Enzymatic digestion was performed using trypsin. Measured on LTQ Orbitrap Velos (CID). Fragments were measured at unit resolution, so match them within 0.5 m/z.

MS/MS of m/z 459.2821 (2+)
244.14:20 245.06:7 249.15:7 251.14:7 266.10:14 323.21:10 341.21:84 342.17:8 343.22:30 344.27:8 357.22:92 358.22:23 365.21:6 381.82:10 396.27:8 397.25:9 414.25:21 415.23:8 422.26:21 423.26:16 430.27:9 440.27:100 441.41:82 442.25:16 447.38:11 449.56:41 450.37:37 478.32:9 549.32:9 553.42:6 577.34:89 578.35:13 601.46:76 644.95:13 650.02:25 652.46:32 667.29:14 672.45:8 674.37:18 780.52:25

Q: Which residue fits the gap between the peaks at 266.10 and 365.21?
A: Gap 99.11: valine (V), residue mass 99.07.

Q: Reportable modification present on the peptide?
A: No, none to report.

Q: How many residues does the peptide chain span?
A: Its length is 8 residues.

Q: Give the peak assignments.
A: 244.14 y2 +PK, 341.21 y3 +P, 440.27 y4 +V, 553.42 y5 +L, 652.46 y6 +V, 780.52 y7 +Q, 266.10 b2 +HQ, 365.21 b3 +V, 478.32 b4 +L, 577.34 b5 +V, 674.37 b6 +P, 323.21 y3-H2O, 422.26 y4-H2O, 249.15 b2-NH3, 549.32 a5, 578.35 b5 isotope

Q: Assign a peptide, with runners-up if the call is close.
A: HQVLVPPK [very high]

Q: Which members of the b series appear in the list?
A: b2, b3, b4, b5 and b6.